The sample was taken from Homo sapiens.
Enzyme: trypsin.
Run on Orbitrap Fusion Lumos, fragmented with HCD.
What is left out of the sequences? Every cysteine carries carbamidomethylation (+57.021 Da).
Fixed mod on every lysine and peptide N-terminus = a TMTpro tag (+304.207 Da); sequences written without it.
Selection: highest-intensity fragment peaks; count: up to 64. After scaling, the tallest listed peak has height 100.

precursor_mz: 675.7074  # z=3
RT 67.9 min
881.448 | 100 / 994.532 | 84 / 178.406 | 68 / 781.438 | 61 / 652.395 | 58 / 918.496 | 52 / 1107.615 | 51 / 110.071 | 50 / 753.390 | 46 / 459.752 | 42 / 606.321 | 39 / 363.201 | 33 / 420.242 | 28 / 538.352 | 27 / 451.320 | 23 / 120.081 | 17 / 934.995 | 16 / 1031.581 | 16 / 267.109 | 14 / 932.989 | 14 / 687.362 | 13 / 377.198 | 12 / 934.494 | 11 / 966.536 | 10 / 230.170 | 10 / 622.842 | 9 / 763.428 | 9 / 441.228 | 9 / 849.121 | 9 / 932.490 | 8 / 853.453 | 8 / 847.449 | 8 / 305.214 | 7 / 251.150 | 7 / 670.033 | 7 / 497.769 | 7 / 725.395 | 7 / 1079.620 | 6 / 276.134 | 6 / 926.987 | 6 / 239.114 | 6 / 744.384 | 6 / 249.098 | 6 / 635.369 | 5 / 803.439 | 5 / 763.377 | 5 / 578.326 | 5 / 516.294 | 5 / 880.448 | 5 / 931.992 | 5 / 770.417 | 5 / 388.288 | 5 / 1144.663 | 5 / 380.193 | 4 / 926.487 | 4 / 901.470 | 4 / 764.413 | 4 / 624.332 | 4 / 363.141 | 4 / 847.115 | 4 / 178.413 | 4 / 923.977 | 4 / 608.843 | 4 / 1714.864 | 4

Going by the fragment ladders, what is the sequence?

A neutral mass of 2024.100 Da follows from the precursor at m/z 675.7074 with charge 3+.

The y-ion series, read from the C-terminus, with a start of 19.018 (water plus a proton):
y1 451.320: +432.302 = K(+304.21)
y2 538.352: +87.032 = S
y3 652.395: +114.043 = N
y4 781.438: +129.043 = E
y5 918.496: +137.058 = H
y6 1031.581: +113.085 = L/I
y7 1144.663: +113.082 = L/I
Spacing between the final y ion and MH+: 880.44 = unidentified residues

b ladder from the N-terminus, baseline proton = 1.007:
b1 420.242: +419.235 = D with the terminal +304.21
b2 606.321: +186.079 = W
b3 753.390: +147.069 = F
b4 881.448: +128.058 = Q
b5 994.532: +113.084 = L/I
b6 1107.615: +113.083 = L/I

The matched sequence, DWFQLLHENSK, has a theoretical mass of 2024.098 Da. Caveat: nothing in these steps tells L from I.

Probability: 99%
Annotated peaks:
881.448,b4
994.532,b5
781.438,y4
652.395,y3
918.496,y5
1107.615,b6
110.071,imm. H
753.390,b3
459.752,y5^2
606.321,b2
420.242,b1
538.352,y2
451.320,y1
120.081,imm. F
1031.581,y6
267.109,int. HE
687.362,b8^2
966.536,a5
622.842,b7^2
763.428,y4-H2O
853.453,a4
305.214,tag ion
251.150,int. LH
670.033,parent-NH3^3
725.395,a3
1079.620,a6
276.134,int. FQ
239.114,int. HE-CO
744.384,b9^2
249.098,int. HE-H2O
635.369,y3-NH3
803.439,y10^2
578.326,a2
516.294,y6^2
1144.663,y7
380.193,int. LHE
901.470,y5-NH3
764.413,y4-NH3